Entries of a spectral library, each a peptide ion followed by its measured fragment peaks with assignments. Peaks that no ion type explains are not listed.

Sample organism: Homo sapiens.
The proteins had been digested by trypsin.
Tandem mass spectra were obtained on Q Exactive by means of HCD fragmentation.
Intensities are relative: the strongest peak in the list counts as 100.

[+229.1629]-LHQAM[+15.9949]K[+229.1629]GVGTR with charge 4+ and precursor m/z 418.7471
158.092 : 15.8 <y1-17>
175.119 : 44.6 <y1>
230.170 : 100.0 <intact tag>
240.660 : 12.4 <b2(2+)>
304.689 : 13.5 <b3(2+)>
315.259 : 30.8 <a1>
316.162 : 7.0 <y3-17>
333.188 : 11.0 <y3>
340.208 : 8.6 <b4(2+)>
343.254 : 61.5 <b1>
423.772 : 19.4 <y6(2+)>
452.317 : 11.7 <a2>
465.290 : 30.9 <y7-64(2+)>
480.313 : 31.8 <b2>
489.277 : 9.8 <y5>
497.285 : 9.6 <y7(2+)>
Confidence: 99%